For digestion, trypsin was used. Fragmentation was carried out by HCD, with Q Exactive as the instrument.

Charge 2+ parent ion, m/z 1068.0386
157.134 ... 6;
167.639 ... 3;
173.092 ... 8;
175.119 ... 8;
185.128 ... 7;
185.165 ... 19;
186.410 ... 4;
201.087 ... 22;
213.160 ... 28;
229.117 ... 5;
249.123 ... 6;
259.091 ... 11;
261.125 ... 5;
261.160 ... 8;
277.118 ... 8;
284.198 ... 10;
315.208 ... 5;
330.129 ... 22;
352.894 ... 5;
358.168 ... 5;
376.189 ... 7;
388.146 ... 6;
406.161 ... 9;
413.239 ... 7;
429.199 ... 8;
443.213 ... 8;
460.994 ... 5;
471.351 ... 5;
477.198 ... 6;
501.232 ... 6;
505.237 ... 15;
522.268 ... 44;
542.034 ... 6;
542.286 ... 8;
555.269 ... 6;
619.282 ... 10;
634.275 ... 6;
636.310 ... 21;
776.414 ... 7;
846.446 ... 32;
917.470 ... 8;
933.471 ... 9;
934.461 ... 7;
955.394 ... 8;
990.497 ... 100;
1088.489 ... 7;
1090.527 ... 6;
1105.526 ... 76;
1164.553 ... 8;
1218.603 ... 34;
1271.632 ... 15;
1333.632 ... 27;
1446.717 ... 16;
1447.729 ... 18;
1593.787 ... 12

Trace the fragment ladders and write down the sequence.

At charge 2+, a precursor m/z of 1068.0386 gives a neutral mass of 2134.063 Da.

From a start of water plus a proton (19.018), the y ions read from the C-terminal end:
y1 175.119: +156.101 = R
y? 522.268: +347.149 = a gap, left open
y? 636.310: +114.042 = N
y? 846.446: +210.136 = tentatively L/I + P, order unknown
y? 933.471: +87.025 = S
y? 990.497: +57.026 = G
y? 1105.526: +115.029 = maybe D
y? 1218.603: +113.077 = L/I
y? 1333.632: +115.029 = D
y? 1446.717: +113.085 = L/I
y? 1593.787: +147.070 = F
MH+ minus the last y ion: 541.28 = a gap, left open

From a start of one proton (1.007), the b ions read from the N-terminal end:
b2 213.160: +212.153 = tentatively L/I + V, order unknown
b3 284.198: +71.038 = A
b4 413.239: +129.041 = E
b5 542.286: +129.047 = E
b? 917.470: +375.184 = a gap, left open

What the steps support is <212.153>AEEFLDL<115.029>GS<210.136>N<347.149>R; they leave the rest open. Any L could be I.

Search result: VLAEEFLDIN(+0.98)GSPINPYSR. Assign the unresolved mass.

The gap of 212.153 is VL, calculated 212.152.
The gap of 115.029 is N(+0.98), calculated 115.027.
The gap of 210.136 is PI, calculated 210.137.
The gap of 347.149 is PYS, calculated 347.148.
Its calculated mass is 2134.058 Da, and the precursor gives 2134.063.

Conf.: 0.99
Peaks accounted for: y1 at 175.12; y4 at 522.27; y5 at 636.31; y7 at 846.45; y8 at 933.47; y9 at 990.50; y10 at 1105.53; y11 at 1218.60; y12 at 1333.63; y13 at 1446.72; y14 at 1593.79; b2 at 213.16; b3 at 284.20; b4 at 413.24; b5 at 542.29; b8 at 917.47; y4-NH3 at 505.24; y5-NH3 at 619.28; y10-NH3 at 1088.49; b12-H2O at 1271.63; a2 at 185.17; internal LA-CO at 157.13; internal AE-CO at 173.09; internal LA at 185.13; internal AE at 201.09; internal LD at 229.12; internal EF-CO at 249.12; internal EE at 259.09; internal PY at 261.13; internal FL at 261.16; internal EF at 277.12; internal AEE at 330.13; internal FLD at 376.19; internal EEF at 406.16; internal LAEE at 443.21; internal AEEF at 477.20; y13 isotope at 1447.73